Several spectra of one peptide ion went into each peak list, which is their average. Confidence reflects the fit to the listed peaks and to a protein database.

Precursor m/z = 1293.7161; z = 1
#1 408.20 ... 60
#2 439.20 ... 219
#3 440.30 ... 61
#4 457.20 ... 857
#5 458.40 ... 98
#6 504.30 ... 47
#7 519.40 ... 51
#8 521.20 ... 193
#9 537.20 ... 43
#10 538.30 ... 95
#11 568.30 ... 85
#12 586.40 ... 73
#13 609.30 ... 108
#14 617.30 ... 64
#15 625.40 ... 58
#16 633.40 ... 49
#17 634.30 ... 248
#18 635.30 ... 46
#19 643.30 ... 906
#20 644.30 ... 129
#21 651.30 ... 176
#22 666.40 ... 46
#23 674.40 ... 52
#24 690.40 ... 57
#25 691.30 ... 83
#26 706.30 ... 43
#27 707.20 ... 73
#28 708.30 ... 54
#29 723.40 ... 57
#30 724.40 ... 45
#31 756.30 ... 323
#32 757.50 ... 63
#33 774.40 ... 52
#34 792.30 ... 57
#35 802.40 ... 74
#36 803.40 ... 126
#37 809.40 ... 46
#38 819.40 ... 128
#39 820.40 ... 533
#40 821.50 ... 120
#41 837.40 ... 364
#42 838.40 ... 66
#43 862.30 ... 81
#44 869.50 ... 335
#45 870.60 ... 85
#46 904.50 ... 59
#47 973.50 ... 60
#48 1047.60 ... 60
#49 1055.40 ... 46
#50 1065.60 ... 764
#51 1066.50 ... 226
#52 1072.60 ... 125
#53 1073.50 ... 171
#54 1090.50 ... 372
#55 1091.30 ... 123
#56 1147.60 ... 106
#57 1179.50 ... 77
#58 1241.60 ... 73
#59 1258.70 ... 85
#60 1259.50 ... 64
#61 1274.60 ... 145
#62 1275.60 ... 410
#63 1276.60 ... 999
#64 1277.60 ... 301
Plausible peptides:
  NNPVLIGEPGVGK	high, 99%
Theoretical neutral mass: 1292.7089 Da
Matched intensity: 71%
Backbone bonds with an ion: 7 of 12
Order taken from the database: P3-V4, G7-E8, P9-V11
Labelled peaks:
| m/z | ion |
|---|---|
| 457.20 | y5 |
| 643.30 | y7 |
| 756.30 | y8 |
| 869.50 | y9 |
| 1065.60 | y11 |
| 538.30 | b5 |
| 651.30 | b6 |
| 837.40 | b8 |
| 1090.50 | b11 |
| 1147.60 | b12 |
| 439.20 | y5-18 |
| 568.30 | y6-18 |
| 819.40 | b8-18 |
| 820.40 | b8-17 |
| 973.50 | b10-18 |
| 1072.60 | b11-18 |
| 1275.60 | parent-18 |
| 1276.60 | parent-17 |
| 440.30 | y5-18 iso1 |
| 458.40 | y5 iso1 |
| 644.30 | y7 iso1 |
| 821.50 | b8-17 iso1 |
| 838.40 | b8 iso1 |
| 870.60 | y9 iso1 |
| 1066.50 | y11 iso1 |
| 1091.30 | b11 iso1 |

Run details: This sample is of Escherichia coli origin. Fragment ions were generated by CID. Low-resolution MS/MS; allow 0.5 m/z on fragment masses.